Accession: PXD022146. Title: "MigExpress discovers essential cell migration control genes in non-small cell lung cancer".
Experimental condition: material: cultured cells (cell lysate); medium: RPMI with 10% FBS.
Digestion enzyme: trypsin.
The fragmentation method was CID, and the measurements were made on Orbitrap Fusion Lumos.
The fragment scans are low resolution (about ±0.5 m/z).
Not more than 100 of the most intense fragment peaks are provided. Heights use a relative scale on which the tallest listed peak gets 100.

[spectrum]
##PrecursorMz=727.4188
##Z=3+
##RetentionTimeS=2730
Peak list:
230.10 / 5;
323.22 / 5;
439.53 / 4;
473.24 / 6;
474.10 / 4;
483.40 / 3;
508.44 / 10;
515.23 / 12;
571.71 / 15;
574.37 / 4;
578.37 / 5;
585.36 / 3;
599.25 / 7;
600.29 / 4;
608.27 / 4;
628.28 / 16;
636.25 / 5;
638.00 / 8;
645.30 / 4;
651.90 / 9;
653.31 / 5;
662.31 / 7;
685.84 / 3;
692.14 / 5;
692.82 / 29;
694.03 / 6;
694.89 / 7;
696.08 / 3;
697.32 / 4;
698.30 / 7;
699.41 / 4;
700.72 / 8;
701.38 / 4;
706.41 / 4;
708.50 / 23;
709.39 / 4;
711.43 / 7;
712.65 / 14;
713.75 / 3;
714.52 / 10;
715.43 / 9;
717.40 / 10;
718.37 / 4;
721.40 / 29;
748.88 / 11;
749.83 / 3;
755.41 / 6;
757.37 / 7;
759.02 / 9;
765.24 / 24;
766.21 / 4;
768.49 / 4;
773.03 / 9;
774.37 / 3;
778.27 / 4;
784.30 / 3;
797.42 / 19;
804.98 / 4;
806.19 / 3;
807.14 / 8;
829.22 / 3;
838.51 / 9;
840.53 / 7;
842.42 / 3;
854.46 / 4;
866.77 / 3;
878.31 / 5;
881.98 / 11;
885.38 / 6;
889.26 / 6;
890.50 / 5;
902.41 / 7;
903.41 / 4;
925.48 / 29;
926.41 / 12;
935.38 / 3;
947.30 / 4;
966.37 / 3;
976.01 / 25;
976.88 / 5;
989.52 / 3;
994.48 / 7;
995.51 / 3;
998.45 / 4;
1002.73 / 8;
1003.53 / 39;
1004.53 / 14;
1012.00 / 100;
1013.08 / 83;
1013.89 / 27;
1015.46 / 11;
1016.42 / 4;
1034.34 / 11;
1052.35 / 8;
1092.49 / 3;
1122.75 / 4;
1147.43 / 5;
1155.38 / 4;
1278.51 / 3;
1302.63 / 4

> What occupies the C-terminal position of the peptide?
The residue is arginine (R).

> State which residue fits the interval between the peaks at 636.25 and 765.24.
gap=128.99; residue=glutamate (E); residue mass=129.04

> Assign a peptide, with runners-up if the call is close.
[+229.1629]-TSSMEISSILQELK[+229.1629]R
Certainty: 99%

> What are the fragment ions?
y(4) = 774.37, y(5) = 902.41, y(6) = 1015.46, y(6)^2 = 508.44, y(9)^2 = 651.90, y(10)^2 = 708.50, y(11)^2 = 773.03, y(12)^2 = 838.51, y(13)^2 = 881.98, y(14)^2 = 925.48, b(4) = 636.25, b(5) = 765.24, b(6) = 878.31, b(14)^2 = 1003.53, precursor-H2O^3 = 721.40, b(5) M+1 = 766.21, y(5) M+1 = 903.41, y(6) M+1 = 1016.42

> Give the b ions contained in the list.
b4, b5, b6 and b14.

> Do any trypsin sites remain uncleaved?
It contains 1, located after K14.

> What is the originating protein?
Centrosomal protein of 170 kDa (CEP170, Q5SW79), residues 1468 to 1482; number of other genes with the same peptide: 1.